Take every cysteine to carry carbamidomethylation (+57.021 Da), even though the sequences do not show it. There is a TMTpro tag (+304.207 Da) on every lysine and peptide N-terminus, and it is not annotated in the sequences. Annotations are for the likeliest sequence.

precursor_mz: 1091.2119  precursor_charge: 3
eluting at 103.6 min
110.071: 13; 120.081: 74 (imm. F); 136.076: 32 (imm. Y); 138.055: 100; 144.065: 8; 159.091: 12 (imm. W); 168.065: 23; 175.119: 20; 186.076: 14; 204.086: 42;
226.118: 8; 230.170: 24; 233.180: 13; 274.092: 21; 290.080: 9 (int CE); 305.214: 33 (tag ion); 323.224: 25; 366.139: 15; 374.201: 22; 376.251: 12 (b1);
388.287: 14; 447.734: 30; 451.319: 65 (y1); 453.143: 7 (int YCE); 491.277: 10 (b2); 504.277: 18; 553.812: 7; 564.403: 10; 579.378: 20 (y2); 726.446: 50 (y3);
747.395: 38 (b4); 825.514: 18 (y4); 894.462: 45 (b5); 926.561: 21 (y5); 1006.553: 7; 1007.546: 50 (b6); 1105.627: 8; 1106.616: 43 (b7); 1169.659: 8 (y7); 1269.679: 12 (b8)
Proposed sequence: AN(deam)QQFLVYCEIDGSGN(deam)GWTVFQK
Confidence: fairly confident
Other contenders: AN(deam)QQFLVYCEIDGSGNGWTVFQK isolated at M+1 (doubtful)
Elemental formula: C135[13C]14H221N31[15N]4O45S; Precursor error: -0.4 ppm; Explained intensity: 56%; Cleavages seen: 13 of 22; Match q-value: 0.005; Protein's organism: Homo sapiens; Order taken from the database: C9-N16, G17-W18

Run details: The sample originates from Homo sapiens. The peptides result from digestion with trypsin. The spectra come from Orbitrap Exploris 480, and fragmentation was by HCD.